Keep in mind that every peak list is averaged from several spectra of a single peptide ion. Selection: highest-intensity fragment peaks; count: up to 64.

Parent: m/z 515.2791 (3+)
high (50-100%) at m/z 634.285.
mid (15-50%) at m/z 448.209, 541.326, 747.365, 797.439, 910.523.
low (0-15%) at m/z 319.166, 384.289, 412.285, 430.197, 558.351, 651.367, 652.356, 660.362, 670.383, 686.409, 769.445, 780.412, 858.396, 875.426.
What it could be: {"KLGIEQQLWEGSR": "99%"}
Formula: C68H110N20O21 | Bond coverage: 7 of 12
Peak identities: 319.166 [y3], 384.289 [a4], 412.285 [b4], 430.197 [y4-H2O], 448.209 [y4], 541.326 [b5], 634.285 [y5], 651.367 [b6-H2O], 652.356 [b6-NH3], 747.365 [y6], 769.445 [a7], 780.412 [b7-NH3], 797.439 [b7], 858.396 [y7-NH3], 875.426 [y7], 910.523 [b8]

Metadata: Species: Zea mays. The spectra were recorded with CID fragmentation.